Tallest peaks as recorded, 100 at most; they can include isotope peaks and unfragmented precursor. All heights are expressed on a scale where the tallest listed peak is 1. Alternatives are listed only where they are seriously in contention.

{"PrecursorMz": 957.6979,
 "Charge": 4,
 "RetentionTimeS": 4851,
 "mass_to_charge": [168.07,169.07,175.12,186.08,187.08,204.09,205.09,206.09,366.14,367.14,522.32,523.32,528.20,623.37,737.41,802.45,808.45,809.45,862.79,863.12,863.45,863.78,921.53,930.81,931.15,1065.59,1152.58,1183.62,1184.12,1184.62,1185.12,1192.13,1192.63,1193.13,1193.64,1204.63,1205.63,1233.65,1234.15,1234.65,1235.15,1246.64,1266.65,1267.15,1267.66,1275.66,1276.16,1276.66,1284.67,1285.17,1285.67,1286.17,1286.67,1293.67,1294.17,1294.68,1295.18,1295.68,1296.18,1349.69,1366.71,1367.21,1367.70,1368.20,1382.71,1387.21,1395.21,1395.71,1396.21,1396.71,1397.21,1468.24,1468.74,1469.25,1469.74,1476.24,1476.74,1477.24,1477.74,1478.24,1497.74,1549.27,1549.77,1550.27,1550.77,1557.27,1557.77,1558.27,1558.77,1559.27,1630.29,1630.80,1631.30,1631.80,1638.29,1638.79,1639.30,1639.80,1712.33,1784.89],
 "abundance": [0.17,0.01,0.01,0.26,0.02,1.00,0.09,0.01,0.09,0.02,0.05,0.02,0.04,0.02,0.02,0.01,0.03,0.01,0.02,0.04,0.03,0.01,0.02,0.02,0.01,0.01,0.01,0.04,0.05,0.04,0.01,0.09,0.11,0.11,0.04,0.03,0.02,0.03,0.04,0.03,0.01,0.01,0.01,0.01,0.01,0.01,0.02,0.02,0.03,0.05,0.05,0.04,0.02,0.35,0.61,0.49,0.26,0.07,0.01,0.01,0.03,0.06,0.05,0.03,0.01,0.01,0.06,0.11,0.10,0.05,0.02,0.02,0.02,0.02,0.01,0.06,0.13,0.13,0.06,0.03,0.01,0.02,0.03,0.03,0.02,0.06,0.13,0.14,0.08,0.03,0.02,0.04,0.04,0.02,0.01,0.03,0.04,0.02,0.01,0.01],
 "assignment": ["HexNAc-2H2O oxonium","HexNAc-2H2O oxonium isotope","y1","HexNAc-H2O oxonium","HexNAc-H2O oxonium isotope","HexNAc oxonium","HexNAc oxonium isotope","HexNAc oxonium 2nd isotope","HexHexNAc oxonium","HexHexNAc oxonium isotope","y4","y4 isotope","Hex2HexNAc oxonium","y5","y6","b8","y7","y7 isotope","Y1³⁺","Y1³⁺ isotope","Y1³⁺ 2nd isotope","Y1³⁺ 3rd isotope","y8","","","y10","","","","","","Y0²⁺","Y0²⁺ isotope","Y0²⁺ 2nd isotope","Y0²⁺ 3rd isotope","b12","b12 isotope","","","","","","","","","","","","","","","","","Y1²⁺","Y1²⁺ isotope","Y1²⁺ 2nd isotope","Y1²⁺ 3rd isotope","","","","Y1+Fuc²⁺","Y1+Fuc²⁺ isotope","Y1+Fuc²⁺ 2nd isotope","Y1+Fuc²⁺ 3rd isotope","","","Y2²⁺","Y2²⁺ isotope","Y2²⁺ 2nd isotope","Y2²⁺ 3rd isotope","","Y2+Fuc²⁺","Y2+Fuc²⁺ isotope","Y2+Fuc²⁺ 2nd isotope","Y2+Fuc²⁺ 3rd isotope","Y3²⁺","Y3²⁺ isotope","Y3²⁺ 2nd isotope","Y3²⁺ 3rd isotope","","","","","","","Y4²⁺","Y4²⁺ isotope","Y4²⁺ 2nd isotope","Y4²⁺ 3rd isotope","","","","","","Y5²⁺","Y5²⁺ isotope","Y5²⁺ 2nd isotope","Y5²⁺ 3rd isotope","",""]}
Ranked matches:
- LGLGFNSISTVDN(HexNAc4Hex3Fuc1)GSLANTPHLR (prob. 90%)
PTMs: an N-glycan of composition HexNAc4Hex3Fuc1 on N13
Elemental formula: C159H259N35O73
Calculated mass: 3826.7630 Da
Mass error: -0.1 ppm
Share of listed intensity explained: 84%
Measured neutral mass: 3826.762 Da
Stretches of unproven order: L1-I8, S9-D12, G14-S15, P20-L22

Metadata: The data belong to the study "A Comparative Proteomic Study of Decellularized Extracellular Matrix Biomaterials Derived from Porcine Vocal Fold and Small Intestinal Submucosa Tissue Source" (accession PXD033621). The specimen is from Sus scrofa. Conditions of this sample: material: small intestinal submucosa; treatment: decellularized (commercial). Protein digestion was performed with trypsin. The instrument used was Orbitrap Fusion.